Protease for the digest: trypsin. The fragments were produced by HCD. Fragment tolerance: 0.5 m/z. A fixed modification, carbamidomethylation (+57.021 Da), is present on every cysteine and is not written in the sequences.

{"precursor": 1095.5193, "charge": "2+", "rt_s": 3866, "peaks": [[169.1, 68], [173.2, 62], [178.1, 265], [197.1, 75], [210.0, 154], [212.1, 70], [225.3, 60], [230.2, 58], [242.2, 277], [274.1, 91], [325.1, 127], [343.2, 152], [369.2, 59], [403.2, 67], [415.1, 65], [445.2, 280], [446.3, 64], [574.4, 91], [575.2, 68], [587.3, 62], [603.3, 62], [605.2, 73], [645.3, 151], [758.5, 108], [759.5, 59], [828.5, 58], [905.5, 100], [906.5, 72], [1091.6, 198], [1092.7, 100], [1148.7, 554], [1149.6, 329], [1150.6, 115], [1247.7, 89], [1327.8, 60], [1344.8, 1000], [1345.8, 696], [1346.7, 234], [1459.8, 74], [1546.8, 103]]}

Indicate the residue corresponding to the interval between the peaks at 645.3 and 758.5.
A difference of 113.2 is observed; it matches leucine or isoleucine (L/I), residue mass 113.1.

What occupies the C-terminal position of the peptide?
R (arginine).

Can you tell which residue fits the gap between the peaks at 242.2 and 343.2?
Here the gap is 101.0, a match for threonine (T) with its residue mass of 101.0.

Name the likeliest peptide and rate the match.
IQTADDSDPVGGEFLAEGGGVR (almost certain)

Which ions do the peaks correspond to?
b2-NH3 at 225.3 | b2 at 242.2 | y2 at 274.1 | b3-H2O at 325.1 | b3 at 343.2 | y5 at 445.2 | y5 M+1 at 446.3 | y6 at 574.4 | y7 at 645.3 | y8 at 758.5 | y8 M+1 at 759.5 | b8-H2O at 828.5 | y9 at 905.5 | y9 M+1 at 906.5 | y11 at 1091.6 | y11 M+1 at 1092.7 | y12 at 1148.7 | y12 M+1 at 1149.6 | y13 at 1247.7 | y14-NH3 at 1327.8 | y14 at 1344.8 | y14 M+1 at 1345.8 | y15 at 1459.8 | y16 at 1546.8

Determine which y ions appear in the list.
y2, y5, y6, y7, y8, y9, y11, y12, y13, y14, y15 and y16.

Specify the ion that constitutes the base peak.
The peak at m/z 1344.8 is y14: the last 14 residues (PVGGEFLAEGGGVR), charge 1+.

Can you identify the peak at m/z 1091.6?
m/z 1091.6 corresponds to y11, i.e. the last 11 residues (GEFLAEGGGVR), charge 1+.